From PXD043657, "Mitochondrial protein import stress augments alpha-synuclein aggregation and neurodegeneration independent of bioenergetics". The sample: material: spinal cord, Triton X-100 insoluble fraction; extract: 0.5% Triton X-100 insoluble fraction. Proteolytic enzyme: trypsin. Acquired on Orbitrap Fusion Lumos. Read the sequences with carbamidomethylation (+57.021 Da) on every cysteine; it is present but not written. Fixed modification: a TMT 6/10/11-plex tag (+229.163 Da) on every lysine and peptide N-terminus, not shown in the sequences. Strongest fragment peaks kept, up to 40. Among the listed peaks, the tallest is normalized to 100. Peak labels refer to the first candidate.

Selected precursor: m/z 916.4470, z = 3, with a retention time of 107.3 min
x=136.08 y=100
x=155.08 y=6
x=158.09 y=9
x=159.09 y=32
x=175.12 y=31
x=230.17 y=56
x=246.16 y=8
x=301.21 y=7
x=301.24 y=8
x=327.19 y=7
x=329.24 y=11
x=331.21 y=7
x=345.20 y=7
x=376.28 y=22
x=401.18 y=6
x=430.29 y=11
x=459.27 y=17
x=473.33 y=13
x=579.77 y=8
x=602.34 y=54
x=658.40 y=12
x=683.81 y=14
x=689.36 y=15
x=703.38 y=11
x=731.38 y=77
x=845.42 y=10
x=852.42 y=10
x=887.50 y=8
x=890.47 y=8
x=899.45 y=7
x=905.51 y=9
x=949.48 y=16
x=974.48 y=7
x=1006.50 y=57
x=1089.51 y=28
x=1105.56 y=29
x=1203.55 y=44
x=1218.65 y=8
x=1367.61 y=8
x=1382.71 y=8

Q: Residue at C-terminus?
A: R = arginine.

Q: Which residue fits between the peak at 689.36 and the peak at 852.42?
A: Observed difference: 163.06. Matching residue: tyrosine (Y). Residue mass: 163.06.

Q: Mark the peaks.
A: Imm-Y = 136.08; internal GP = 155.08; y1-NH3 = 158.09; Imm-W = 159.09; y1 = 175.12; tag ion = 230.17; a1 = 301.24; b1 = 329.24; y3 = 331.21; b2 = 430.29; y4 = 459.27; b4 = 602.34; y6 = 689.36; a5 = 703.38; b5 = 731.38; y7 = 852.42; b6-H2O = 899.45; y8 = 949.48; b7 = 974.48; y9 = 1006.50; b8 = 1089.51; y10 = 1105.56; b9 = 1203.55; y11 = 1218.65

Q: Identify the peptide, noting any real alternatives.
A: VTGDEWGDNYYLVGPYTEQGVR
How sure: confident, 99%